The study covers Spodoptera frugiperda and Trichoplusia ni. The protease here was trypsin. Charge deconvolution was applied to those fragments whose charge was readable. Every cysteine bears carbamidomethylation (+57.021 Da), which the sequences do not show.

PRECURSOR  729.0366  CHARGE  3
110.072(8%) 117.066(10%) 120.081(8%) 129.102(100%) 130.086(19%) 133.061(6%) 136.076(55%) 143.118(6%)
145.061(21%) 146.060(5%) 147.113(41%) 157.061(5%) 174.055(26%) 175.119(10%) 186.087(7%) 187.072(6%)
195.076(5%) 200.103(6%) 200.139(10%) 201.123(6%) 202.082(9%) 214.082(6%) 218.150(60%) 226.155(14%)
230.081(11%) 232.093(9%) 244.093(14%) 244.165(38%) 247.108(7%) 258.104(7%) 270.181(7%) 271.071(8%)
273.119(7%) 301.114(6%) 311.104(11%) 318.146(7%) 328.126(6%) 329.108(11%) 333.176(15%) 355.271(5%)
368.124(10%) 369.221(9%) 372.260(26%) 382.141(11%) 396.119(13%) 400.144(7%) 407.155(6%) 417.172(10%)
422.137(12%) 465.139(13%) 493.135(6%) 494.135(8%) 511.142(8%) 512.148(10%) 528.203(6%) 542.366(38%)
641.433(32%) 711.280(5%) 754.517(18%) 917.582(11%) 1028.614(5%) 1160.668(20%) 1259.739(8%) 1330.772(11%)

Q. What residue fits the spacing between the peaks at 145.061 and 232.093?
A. With a residue mass of 87.032, serine (S) matches the gap of 87.032.

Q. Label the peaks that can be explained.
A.
147.11  y1
244.17  y2
372.26  y3
542.37  y5
641.43  y6
754.52  y7
917.58  y8
1160.67  y10
1259.74  y11
1330.77  y12
145.06  b2
232.09  b3
417.17  b5
129.10  y1-18
130.09  y1-17
226.16  y2-18
1028.61  y9-17
214.08  b3-18
328.13  b4-18
329.11  b4-17
400.14  b5-17
528.20  b6-17
117.07  a2
186.09  int NA
200.10  int AQ
202.08  int SN
244.09  int DQ
270.18  int LVG
273.12  int SNA
311.10  int YM[Oxidation]
318.15  int M[Oxidation]AV
382.14  int YM[Oxidation]A
407.16  int DQY
136.08  imm Y

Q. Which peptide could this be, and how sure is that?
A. {"SGSNAQYM[Oxidation]AVDQYLVGIKPK": 0.99}